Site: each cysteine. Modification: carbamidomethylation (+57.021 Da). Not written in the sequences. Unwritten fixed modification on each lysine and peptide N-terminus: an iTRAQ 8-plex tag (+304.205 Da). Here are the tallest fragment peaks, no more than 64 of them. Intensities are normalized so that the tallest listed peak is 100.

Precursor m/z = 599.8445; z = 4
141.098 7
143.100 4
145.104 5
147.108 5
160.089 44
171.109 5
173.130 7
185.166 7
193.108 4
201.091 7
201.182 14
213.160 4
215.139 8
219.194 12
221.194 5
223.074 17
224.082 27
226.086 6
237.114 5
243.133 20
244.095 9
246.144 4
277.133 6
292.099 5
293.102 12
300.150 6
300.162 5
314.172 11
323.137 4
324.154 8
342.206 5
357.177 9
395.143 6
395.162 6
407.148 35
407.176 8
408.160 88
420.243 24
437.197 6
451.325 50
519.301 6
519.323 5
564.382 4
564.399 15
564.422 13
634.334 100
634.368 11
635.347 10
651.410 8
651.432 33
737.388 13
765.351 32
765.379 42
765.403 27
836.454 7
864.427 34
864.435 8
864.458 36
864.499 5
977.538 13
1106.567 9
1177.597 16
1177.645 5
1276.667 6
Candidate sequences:
#1 DVDMVIEAVIENISLK: 99%
PTMs: only the fixed ones; Formula: C92[13C]14H182N24[15N]2O33S; Explained intensity: 35%; Cleavages seen: 12 of 15; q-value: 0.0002; Observed mass: 2395.349 Da; Residues whose order the peaks leave open: I10-I13
Marked peaks:
int. IEA: 314.172
int. IEN: 357.177
b1: 420.243
y1: 451.325
b2: 519.301
y2: 564.399
b3: 634.334
y3: 651.432
b4: 765.379
b5: 864.435
b6: 977.538
b7: 1106.567
b8: 1177.597
b9: 1276.667

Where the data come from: Species sampled: Arachis hypogaea. Experimental condition: run type: fraction series; material: shell; extract: high-pH reversed-phase peptide fraction; itraq channels: mixed treatment conditions. Proteolytic enzyme: trypsin. Tandem mass spectra were obtained on TripleTOF 5600.